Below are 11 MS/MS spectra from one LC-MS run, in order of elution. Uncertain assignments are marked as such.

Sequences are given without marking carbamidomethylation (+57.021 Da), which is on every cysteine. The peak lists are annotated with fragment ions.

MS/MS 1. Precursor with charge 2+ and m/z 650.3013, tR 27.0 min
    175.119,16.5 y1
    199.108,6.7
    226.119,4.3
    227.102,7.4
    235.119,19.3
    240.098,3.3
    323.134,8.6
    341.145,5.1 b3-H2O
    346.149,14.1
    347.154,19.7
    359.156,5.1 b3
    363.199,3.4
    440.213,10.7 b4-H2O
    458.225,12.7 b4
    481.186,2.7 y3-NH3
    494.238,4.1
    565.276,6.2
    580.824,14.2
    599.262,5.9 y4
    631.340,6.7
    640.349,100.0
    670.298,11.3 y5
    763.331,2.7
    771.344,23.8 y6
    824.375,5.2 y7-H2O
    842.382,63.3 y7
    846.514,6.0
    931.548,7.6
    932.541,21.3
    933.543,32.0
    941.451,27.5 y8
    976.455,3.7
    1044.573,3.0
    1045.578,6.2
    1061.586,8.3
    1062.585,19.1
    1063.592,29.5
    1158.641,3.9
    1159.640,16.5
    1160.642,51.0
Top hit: DDKVATATCYR
Est. probability: 99%
Mods: only the fixed ones
Elemental formula: C53H86N16O20S
Backbone bonds with an ion: 6 of 10
Protein: LOW QUALITY PROTEIN: complement factor I (cfi, A0ABM3EF61)
Protein positions: 296-306
Species: Salmo salar
Order taken from the database: D1-K3, T8-Y10

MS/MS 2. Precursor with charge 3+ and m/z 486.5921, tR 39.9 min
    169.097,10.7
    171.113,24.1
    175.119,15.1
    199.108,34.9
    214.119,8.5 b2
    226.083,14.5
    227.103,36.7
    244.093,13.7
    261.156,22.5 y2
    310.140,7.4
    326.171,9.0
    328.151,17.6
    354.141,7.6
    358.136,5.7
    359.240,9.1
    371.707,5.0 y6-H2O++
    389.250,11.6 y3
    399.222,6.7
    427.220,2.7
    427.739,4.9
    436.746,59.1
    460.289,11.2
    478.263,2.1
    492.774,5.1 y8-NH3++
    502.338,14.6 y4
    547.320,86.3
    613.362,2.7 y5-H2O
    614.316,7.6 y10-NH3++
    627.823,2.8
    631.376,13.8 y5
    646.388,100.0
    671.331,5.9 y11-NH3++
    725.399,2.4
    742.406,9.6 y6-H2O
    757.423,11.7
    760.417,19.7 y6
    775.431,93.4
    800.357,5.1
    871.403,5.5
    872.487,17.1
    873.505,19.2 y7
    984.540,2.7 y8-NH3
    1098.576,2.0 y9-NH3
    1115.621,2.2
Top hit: VNENQLEELKNK
Est. probability: 99%
Mods: none
Elemental formula: C61H104N18O23
Backbone bonds with an ion: 7 of 11
Protein: Complement C1q-like protein 4 (C1QL4, B9EPU5)
Protein positions: 77-88
Species: Salmo salar
Order taken from the database: V1-N2, E3-Q5, N11-K12
Apparently also in the isolation window: TPEVSTALR/2 at m/z 487.27, with y1 175.12, b2 199.11, b3 328.15, y3 359.24, b4 427.22, y4 460.29, y5 547.32, y6 646.39, y7 775.43, y8 872.49

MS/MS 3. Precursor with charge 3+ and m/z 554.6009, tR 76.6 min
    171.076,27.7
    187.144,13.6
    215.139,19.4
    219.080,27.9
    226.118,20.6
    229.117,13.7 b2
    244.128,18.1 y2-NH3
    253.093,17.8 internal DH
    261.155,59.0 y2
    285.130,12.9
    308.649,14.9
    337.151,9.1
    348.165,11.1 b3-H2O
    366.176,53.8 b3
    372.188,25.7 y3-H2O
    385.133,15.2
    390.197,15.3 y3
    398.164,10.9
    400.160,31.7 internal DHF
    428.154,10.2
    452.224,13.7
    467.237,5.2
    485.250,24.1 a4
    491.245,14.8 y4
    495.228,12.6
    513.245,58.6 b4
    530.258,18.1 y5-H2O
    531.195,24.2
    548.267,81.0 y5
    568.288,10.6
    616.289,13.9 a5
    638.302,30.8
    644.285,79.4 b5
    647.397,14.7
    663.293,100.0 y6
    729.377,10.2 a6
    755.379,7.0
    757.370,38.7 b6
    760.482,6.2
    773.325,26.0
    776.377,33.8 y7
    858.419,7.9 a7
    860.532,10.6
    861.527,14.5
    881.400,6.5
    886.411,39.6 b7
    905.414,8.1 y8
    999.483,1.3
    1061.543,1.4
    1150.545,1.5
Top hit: IDHFMLELDGTENK
Est. probability: 99%
Mods: none
Elemental formula: C72H112N18O25S
Backbone bonds with an ion: 11 of 13
Order taken from the database: I1-D2, N13-K14

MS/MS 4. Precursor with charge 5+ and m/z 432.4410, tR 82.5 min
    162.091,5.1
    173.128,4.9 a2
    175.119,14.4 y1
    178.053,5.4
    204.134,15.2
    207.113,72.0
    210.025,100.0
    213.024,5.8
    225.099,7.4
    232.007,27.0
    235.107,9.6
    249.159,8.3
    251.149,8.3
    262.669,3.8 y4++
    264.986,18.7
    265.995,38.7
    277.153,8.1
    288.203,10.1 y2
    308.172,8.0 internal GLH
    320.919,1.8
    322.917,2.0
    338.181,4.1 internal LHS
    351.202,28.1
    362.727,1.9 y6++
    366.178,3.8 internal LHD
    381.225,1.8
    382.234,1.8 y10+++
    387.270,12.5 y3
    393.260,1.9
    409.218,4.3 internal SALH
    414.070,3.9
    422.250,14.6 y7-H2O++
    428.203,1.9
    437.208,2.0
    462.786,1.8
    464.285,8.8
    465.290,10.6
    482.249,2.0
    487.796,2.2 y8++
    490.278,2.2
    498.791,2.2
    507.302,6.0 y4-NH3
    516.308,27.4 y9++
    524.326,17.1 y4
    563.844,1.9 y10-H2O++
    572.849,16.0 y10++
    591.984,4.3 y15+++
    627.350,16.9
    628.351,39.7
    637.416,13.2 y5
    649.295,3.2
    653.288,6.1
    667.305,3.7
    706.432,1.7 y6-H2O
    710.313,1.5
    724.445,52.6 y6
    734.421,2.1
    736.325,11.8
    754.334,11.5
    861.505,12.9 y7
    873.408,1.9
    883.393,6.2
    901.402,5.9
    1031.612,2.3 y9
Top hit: LSALHDETFLGLHSLHVLR
Est. probability: 99%
Mods: none
Elemental formula: C98H156N28O27
Backbone bonds with an ion: 11 of 18
Protein: Insulin-like growth factor-binding protein complex acid labile subunit (LOC106601095, A0A1S3R9S0)
Protein positions: 272-290
Species: Salmo salar
Order taken from the database: L1-L4, H5-F9

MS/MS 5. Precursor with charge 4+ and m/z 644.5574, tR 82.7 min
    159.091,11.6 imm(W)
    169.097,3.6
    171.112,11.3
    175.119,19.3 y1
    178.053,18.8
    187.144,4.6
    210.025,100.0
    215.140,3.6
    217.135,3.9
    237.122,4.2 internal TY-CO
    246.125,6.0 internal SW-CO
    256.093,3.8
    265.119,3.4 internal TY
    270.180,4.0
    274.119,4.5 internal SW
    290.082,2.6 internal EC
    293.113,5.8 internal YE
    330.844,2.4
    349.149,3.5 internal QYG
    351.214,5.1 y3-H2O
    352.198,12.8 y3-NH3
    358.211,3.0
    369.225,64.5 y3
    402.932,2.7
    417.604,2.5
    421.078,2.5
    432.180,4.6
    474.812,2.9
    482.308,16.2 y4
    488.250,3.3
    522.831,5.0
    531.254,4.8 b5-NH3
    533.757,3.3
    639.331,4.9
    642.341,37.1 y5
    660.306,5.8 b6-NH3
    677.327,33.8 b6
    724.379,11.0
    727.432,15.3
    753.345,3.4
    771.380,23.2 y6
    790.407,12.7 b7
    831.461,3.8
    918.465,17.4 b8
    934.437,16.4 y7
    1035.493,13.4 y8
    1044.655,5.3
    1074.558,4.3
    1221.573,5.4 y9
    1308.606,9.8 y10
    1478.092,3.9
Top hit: KFTGNEIQYGQSWTYECLPPR selected as M+1
Est. probability: 90%
Mods: only the fixed ones
Elemental formula: C116H168N30O35S
Backbone bonds with an ion: 12 of 20
Order taken from the database: K1-E6, Y9-Q11

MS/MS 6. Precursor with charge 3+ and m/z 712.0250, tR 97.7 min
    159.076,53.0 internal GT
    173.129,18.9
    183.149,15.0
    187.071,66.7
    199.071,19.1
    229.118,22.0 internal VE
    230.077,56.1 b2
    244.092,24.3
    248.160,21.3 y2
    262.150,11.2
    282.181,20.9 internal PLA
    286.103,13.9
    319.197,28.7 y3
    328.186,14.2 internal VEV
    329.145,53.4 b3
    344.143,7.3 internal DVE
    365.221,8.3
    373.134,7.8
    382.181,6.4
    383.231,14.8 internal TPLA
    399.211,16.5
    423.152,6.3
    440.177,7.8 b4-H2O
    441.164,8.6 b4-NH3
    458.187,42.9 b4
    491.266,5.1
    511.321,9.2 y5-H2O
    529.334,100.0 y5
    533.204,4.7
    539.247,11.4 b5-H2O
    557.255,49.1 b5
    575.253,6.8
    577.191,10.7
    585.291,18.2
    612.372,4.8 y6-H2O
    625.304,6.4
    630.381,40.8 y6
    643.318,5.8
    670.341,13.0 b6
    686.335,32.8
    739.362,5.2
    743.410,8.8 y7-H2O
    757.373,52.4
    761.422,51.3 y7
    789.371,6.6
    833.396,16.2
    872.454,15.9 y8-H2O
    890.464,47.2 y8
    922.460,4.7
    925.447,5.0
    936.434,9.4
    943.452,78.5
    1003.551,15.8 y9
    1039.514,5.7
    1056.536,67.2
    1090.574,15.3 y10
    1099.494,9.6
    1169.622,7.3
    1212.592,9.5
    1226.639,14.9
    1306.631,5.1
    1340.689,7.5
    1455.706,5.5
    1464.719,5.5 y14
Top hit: NDVEVIGTSESLEMTPLATK
Est. probability: 99%
Mods: none
Elemental formula: C90H152N22O35S
Backbone bonds with an ion: 13 of 19
Protein: EGF-like domain-containing protein (LOC106606371, A0A1S3S0Q1)
Protein positions: 283-302
Species: Salmo salar
Order taken from the database: N1-D2, G7-E10, P16-L17, T19-K20
Apparently also in the isolation window: DAGESGYDNGIIWATWHSR/3 at m/z 712.32, with b2 187.07, b3 244.09, y2 262.15, b4 373.13, y3 399.21, y4 585.29, y5 686.34, y6 757.37, y7 943.45, y8 1056.54, y9 1169.62, y10 1226.64, y11 1340.69, y12 1455.71

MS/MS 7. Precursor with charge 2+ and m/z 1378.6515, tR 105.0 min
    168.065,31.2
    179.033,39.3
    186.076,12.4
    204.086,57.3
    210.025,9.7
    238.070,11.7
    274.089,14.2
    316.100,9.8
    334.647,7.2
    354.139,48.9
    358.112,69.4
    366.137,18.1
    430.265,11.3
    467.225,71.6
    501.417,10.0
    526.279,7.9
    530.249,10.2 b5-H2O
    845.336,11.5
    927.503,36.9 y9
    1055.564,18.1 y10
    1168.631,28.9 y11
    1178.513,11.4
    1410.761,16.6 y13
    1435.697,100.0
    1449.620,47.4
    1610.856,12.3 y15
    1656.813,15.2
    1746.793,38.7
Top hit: AVFTECCDYSLELLQTSSGHVLAR
Est. probability: 60%

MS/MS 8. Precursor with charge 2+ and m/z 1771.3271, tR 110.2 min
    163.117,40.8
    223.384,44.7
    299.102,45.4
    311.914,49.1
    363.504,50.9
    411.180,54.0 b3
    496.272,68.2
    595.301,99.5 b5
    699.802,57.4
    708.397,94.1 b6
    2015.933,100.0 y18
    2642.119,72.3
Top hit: HCILAIQPDTEFTPPELDASSFHMGPELCTK
Est. probability: 60%

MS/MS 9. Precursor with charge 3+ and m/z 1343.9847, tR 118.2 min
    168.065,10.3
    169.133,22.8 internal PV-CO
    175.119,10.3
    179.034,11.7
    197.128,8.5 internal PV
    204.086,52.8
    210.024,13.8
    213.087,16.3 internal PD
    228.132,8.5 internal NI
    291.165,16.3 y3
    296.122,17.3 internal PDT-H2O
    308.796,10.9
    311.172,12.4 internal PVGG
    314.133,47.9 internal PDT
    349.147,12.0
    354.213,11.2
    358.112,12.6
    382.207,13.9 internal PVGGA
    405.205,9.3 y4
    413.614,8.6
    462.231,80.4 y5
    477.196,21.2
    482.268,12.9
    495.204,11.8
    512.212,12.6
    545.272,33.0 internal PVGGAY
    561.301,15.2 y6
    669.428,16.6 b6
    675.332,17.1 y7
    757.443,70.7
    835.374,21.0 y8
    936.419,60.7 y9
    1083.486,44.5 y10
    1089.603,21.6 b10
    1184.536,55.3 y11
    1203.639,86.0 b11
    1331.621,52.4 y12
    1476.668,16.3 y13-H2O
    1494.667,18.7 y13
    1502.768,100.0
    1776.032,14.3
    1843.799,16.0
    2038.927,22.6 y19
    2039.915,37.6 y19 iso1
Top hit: KVITNIGEAYNPDTGVFTAPVGGAYYFTFTCNVGNSGK
Est. probability: 90%
Mods: only the fixed ones
Elemental formula: C182H269N45O57S
Backbone bonds with an ion: 15 of 37
Order taken from the database: K1-I6, G7-Y10, P12-A19, P20-Y25, S36-K38

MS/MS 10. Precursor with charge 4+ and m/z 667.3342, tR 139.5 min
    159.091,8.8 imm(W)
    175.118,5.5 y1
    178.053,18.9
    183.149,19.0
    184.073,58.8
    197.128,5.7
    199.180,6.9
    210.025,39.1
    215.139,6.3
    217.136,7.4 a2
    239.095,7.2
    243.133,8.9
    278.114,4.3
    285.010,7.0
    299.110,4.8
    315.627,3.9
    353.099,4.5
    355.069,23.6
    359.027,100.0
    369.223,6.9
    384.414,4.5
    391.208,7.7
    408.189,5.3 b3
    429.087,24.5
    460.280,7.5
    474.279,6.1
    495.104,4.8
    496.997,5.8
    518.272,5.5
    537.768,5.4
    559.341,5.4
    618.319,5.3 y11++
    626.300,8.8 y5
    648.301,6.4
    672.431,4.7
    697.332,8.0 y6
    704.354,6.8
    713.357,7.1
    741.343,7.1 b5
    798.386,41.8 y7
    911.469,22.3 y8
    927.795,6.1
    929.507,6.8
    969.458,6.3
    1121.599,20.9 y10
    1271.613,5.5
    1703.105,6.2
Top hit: MLYFWISDEVFNPLITAAHQDR
Est. probability: 90%
Mods: none
Elemental formula: C124H180N30O34S
Backbone bonds with an ion: 9 of 21
Protein: Cholesteryl ester transfer protein (LOC106560849, A0A1S3KM58)
Protein positions: 284-305
Species: Salmo salar
Order taken from the database: M1-Y3, F4-W5, I6-F11, P13-L14, A18-D21

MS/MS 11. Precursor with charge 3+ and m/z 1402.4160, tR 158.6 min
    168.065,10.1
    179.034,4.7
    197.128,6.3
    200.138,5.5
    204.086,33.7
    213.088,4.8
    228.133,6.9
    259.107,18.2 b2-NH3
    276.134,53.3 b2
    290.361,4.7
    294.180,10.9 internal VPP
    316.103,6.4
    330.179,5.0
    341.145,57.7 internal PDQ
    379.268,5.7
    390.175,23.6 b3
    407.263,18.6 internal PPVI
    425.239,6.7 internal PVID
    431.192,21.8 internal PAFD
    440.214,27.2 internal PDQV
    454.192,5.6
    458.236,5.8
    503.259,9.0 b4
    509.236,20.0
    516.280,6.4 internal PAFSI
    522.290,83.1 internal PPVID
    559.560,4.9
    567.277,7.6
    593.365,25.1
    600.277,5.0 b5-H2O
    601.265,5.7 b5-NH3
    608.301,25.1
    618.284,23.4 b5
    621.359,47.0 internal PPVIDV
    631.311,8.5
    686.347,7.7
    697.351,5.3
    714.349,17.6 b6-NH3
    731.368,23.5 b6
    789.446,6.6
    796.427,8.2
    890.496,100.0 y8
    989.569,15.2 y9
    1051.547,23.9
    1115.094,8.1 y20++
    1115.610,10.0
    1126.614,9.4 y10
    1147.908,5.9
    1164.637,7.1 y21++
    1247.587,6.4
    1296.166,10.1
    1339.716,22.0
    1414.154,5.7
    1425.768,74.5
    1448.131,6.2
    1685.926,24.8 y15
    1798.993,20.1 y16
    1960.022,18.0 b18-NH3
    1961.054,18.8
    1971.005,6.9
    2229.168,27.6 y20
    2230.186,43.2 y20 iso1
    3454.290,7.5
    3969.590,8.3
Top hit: FQNIDLPDQVSVPPVIDVPAFDLPFTTLHVPAFSIDLK
Est. probability: 90%
Mods: none
Elemental formula: C199H302N44O56
Backbone bonds with an ion: 12 of 37
Protein: Apolipoprotein B-100 (apoba, A0A1S3SQ44)
Protein positions: 3699-3736
Species: Salmo salar
Order taken from the database: F1-Q2, P7-D17, P19-D22, P24-L28, P31-K38

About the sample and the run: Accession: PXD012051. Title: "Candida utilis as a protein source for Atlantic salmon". The specimen is from Salmo salar. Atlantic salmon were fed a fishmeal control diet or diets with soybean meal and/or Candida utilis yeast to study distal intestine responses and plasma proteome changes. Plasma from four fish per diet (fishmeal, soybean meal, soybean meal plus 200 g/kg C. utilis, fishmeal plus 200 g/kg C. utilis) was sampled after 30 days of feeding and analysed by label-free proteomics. Plasma diluted to 40 µg protein, in-solution trypsin digestion, ZipTip C18 cleanup; nanoLC on 50 cm Acclaim PepMap C18 coupled to Q Exactive, DDA top-10 HCD, label-free MS1 quantification with MaxQuant. Recorded for this sample: material: blood plasma. Enzymatic digestion was performed using trypsin. The instrument used was Q Exactive.